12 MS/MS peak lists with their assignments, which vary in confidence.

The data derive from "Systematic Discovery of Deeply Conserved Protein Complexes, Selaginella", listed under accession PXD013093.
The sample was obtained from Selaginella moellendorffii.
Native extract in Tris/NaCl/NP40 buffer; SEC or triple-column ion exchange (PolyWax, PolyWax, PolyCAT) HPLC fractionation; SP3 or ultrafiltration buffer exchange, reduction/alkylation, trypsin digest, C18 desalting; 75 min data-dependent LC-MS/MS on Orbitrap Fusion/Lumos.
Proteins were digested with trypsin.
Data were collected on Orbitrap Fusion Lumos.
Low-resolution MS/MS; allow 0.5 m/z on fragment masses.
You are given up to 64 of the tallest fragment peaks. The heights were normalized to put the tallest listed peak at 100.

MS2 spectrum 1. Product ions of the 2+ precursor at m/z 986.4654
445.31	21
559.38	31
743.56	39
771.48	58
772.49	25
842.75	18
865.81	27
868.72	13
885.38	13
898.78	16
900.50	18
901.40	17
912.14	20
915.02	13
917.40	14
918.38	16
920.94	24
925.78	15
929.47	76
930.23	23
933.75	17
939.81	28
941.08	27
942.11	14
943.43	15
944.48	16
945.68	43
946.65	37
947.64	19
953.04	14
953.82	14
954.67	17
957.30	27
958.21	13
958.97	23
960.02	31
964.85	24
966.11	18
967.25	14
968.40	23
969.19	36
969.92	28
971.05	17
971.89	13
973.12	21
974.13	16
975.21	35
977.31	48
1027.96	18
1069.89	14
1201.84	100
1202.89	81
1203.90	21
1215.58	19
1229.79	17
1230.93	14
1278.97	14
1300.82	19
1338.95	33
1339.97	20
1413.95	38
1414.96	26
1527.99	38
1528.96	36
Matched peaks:
- 445.31: y4
- 559.38: y5
- 743.56: y7
- 771.48: b6
- 772.49: b6 isotope
- 842.75: y8
- 868.72: b7
- 929.47: y16^2
- 977.31: precursor-H2O^2
- 1201.84: y11
- 1202.89: y11 isotope
- 1229.79: b10
- 1230.93: b10 isotope
- 1300.82: b11
- 1338.95: y12
- 1339.97: y12 isotope
- 1413.95: b12
- 1414.96: b12 isotope
- 1527.99: b13
- 1528.96: b13 isotope
Potential peptides: {"NN(+0.98)EQFHPDFVAINPNSK": "uncertain", "NNEQ(+0.98)FHPDFVAINPNSK": "outside chance", "N(+0.98)NEQFHPDFVAINPNSK": "outside chance"}
The doubt is over which residue is modified.

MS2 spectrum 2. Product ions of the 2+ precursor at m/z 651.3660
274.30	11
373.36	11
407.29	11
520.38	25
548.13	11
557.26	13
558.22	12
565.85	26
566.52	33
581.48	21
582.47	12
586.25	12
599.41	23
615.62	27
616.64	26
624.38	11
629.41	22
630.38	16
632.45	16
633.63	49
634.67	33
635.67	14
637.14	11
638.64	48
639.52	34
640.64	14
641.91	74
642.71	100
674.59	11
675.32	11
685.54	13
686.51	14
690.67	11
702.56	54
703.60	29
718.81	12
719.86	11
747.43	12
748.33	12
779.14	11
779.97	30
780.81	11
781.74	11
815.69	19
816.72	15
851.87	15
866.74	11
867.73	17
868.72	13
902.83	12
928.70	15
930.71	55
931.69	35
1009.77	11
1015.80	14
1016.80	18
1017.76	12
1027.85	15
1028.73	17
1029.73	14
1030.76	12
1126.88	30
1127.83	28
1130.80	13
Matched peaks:
- 274.30: y2
- 373.36: y3
- 581.48: b6-H2O
- 599.41: b6
- 615.62: y5
- 641.91: precursor-H2O^2
- 685.54: y6-NH3
- 686.51: b7
- 702.56: y6
- 703.60: y6 isotope
- 815.69: y7
- 928.70: b9
- 930.71: y8
- 931.69: y8 isotope
- 1009.77: b10-H2O
- 1027.85: b10
- 1126.88: b11
- 1130.80: y10
Potential peptides: {"AVTVDLSNQVVR at M+1": "secure"}

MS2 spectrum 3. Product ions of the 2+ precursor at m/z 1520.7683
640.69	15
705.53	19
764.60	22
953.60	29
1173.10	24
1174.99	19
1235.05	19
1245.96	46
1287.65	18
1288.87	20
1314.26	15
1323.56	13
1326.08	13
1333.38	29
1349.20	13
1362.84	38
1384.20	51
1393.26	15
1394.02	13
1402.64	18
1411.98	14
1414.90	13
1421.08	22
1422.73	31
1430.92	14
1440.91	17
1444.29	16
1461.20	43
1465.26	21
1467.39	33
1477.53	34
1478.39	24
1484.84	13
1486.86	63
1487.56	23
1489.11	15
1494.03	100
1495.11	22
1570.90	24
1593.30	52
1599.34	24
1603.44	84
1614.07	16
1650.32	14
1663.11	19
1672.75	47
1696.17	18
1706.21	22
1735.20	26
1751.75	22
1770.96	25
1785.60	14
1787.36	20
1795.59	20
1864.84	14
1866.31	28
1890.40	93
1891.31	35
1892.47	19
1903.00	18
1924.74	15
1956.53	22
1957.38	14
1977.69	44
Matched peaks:
- 764.60: b6
- 1174.99: y11
- 1245.96: y12
- 1326.08: y25^2
- 1430.92: b13-NH3
- 1494.03: y14
- 1495.11: y14 isotope
- 1593.30: y15
- 1706.21: y16
- 1866.31: b17
- 1890.40: y18
- 1891.31: y18 isotope
Potential peptides: {"EIFQFVGVDDPSLVTFATDVLEEAQAAK at M+1": "outside chance"}

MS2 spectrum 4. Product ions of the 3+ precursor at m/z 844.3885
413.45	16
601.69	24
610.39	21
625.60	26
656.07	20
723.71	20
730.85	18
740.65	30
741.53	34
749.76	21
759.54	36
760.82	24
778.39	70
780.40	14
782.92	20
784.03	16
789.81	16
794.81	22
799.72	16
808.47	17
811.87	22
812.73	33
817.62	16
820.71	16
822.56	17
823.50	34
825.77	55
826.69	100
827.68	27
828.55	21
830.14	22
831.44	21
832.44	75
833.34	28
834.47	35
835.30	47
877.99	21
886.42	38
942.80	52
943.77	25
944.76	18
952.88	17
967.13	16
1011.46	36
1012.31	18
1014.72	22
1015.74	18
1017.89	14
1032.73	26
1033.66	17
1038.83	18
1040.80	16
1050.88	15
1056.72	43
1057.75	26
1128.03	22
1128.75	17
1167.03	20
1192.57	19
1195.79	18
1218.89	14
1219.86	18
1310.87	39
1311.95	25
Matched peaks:
- 413.45: y3
- 625.60: y5
- 656.07: b11^2
- 740.65: y6
- 759.54: b6
- 799.72: y13^2
- 886.42: y15^2
- 942.80: y8
- 943.77: y8 isotope
- 1011.46: y17^2
- 1014.72: b9-H2O
- 1015.74: b9-H2O isotope
- 1032.73: b9
- 1033.66: b9 isotope
- 1050.88: b18-H2O^2
- 1057.75: y9
- 1195.79: b10
- 1310.87: b11
- 1311.95: b11 isotope
Potential peptides: {"YSEEHISSVYDYN(+0.98)TTDLVHEK at M+1": "uncertain", "YSEEHISSVYDYNTTDLVHEK at M+2": "outside chance"}
The extra dalton could be deamidation or an isotope peak.

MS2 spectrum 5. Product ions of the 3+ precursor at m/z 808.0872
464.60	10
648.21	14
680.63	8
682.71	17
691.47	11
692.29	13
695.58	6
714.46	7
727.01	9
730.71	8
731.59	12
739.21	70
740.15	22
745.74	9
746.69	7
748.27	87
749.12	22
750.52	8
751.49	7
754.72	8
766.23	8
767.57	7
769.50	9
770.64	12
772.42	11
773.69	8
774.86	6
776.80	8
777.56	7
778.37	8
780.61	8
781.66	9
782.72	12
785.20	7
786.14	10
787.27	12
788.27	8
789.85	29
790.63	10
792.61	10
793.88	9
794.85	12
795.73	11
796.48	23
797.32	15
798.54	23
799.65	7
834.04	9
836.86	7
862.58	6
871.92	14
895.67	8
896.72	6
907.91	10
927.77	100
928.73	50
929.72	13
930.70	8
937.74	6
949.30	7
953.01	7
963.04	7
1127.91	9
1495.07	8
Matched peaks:
- 464.60: y9^2
- 648.21: b13^2
- 691.47: b14^2
- 714.46: y7-NH3
- 731.59: y7
- 739.21: b15-H2O^2
- 748.27: b15^2
- 796.48: b16^2
- 836.86: b17-H2O^2
- 862.58: y17-H2O^2
- 871.92: y17^2
- 895.67: b18^2
- 927.77: y9
- 928.73: y9 isotope
- 953.01: b19^2
Potential peptides: {"LSVDHGAPPYGEASLPVVDAALSR at M+1": "favoured"}

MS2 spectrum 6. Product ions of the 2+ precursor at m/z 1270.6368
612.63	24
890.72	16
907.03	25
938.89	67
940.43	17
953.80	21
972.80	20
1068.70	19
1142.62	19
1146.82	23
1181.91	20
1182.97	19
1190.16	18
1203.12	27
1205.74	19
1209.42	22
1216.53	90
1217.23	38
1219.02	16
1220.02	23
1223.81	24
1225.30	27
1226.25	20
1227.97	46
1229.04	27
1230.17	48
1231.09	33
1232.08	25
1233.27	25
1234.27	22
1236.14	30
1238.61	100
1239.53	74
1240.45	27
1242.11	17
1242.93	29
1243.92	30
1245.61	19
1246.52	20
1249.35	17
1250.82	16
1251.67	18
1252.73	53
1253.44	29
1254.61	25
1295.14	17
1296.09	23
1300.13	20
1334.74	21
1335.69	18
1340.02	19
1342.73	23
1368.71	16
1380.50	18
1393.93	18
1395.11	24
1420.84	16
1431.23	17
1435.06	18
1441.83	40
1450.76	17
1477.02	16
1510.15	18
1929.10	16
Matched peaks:
- 612.63: y5
- 938.89: y17^2
- 1068.70: y9
- 1245.61: b12
- 1393.93: y12
Potential peptides: {"VNTSFDGPNVDVLIDM(+15.99)GHPLLNR at M+1": "uncertain"}

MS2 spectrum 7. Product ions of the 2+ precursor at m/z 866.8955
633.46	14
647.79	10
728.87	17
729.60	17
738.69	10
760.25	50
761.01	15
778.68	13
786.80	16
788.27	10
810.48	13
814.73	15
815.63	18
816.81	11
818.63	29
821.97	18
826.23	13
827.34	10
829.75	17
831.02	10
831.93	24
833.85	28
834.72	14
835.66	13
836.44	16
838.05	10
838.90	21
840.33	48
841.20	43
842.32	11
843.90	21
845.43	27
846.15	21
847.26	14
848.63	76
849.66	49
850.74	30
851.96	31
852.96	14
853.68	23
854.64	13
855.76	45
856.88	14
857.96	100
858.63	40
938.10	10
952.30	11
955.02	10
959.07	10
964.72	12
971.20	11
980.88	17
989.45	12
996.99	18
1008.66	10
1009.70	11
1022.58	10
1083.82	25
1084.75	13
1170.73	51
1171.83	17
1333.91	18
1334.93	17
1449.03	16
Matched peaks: nothing assigned
Potential peptides: unknown

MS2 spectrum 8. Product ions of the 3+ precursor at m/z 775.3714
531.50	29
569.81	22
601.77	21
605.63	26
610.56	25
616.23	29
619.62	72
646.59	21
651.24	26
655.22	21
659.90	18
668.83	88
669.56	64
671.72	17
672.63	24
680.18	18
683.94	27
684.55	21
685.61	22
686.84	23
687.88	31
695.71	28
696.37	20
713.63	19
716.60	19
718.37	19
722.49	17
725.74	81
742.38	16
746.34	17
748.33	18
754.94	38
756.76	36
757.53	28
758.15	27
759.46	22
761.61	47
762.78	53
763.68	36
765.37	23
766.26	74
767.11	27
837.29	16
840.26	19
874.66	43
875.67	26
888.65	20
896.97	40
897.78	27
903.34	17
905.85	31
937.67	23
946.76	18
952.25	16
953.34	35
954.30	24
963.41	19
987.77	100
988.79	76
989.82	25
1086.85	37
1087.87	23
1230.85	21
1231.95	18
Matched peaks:
- 531.50: y5
- 610.56: b11-H2O^2
- 619.62: b11^2
- 646.59: y6
- 668.83: b12^2
- 722.49: b7
- 725.74: b13^2
- 761.61: y7
- 837.29: y15^2
- 874.66: y8
- 875.67: y8 isotope
- 896.97: b16^2
- 905.85: y16^2
- 963.41: y17^2
- 987.77: y9
- 988.79: y9 isotope
- 1086.85: y10
- 1087.87: y10 isotope
Potential peptides: {"GPDEDHAYNTHVLLDDLGSVR at M+1": "secure"}

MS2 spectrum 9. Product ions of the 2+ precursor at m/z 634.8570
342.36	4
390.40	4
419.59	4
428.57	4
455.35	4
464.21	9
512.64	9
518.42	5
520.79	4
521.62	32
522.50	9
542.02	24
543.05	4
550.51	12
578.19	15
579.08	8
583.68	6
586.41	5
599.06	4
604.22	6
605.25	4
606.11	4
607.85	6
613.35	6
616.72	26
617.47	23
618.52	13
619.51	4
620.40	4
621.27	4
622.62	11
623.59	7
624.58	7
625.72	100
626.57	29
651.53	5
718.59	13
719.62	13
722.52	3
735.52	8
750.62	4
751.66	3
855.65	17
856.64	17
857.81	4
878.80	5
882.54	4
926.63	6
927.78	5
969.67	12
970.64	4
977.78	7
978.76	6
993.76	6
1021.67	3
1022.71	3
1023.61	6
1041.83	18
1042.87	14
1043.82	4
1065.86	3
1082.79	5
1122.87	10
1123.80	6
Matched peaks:
- 342.36: b3
- 390.40: y4
- 464.21: y9^2
- 512.64: y10-H2O^2
- 518.42: y5
- 521.62: y10^2
- 550.51: b5
- 578.19: y11^2
- 617.47: y6
- 625.72: precursor-H2O^2
- 651.53: b6
- 718.59: y7
- 750.62: b7
- 855.65: y8
- 926.63: y9
- 977.78: b9
- 1023.61: y10-H2O
- 1041.83: y10
- 1042.87: y10 isotope
Potential peptides: {"ILDAHTVQVSGK at M+1": "secure"}

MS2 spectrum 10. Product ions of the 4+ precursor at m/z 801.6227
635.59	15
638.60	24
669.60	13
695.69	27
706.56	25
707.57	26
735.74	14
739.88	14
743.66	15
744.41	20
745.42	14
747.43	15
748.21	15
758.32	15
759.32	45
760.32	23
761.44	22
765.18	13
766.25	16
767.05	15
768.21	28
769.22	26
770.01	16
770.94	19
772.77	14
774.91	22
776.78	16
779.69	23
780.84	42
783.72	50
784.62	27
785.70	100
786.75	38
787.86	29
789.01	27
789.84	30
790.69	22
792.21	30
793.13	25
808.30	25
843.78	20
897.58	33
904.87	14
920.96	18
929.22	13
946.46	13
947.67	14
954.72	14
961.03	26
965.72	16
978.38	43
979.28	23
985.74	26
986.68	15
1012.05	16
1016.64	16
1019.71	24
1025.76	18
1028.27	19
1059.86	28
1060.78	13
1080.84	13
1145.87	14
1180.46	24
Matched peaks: nothing assigned
Potential peptides: unidentified

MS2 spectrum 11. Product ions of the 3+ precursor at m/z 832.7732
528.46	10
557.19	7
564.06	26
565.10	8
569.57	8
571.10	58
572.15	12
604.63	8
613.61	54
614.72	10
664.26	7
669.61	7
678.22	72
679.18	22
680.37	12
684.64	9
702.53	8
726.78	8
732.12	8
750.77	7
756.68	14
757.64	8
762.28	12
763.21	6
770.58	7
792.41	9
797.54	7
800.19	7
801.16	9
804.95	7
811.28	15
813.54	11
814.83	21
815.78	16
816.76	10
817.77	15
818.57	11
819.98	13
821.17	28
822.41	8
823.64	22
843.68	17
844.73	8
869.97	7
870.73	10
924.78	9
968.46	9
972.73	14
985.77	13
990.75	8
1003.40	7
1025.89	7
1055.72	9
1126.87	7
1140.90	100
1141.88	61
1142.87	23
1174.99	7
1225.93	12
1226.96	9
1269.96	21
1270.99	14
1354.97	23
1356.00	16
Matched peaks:
- 528.46: b9^2
- 564.06: b10^2
- 571.10: y12^2
- 613.61: b11^2
- 678.22: b12^2
- 726.78: b13^2
- 756.68: y8
- 757.64: y8 isotope
- 762.28: b14^2
- 817.77: b15-H2O^2
- 843.68: y9
- 844.73: y9 isotope
- 924.78: b8
- 968.46: b18^2
- 972.73: y10
- 1025.89: y11-H2O
- 1055.72: b9
- 1126.87: b10
- 1140.90: y12
- 1141.88: y12 isotope
- 1174.99: b23^2
- 1225.93: b11
- 1226.96: b11 isotope
- 1269.96: y13
- 1270.99: y13 isotope
- 1354.97: b12
- 1356.00: b12 isotope
Potential peptides: {"SRNPEIQVMAVEPAESPVLSGGVK at M+2": "probable"}

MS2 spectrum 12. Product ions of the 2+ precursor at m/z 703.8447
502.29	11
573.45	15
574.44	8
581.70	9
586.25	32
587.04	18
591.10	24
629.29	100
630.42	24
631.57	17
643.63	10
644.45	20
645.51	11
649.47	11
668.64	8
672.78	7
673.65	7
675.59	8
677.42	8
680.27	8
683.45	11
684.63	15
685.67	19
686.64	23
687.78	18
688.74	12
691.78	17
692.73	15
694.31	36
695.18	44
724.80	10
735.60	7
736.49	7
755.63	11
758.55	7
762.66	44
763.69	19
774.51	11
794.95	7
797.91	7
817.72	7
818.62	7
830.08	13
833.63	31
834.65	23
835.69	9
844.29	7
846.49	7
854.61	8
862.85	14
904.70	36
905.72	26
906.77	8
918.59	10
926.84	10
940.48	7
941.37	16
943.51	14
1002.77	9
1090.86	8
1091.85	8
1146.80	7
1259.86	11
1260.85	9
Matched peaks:
- 502.29: b4
- 573.45: b5
- 581.70: y12^2
- 644.45: b6
- 645.51: b6 isotope
- 683.45: b7-H2O
- 694.31: precursor-H2O^2
- 758.55: b8
- 762.66: y8
- 763.69: y8 isotope
- 833.63: y9
- 904.70: y10
- 905.72: y10 isotope
- 1090.86: y11
- 1146.80: b12
- 1259.86: b13
- 1260.85: b13 isotope
Potential peptides: {"DEAWAAGGSGMLLK at M+1": "secure"}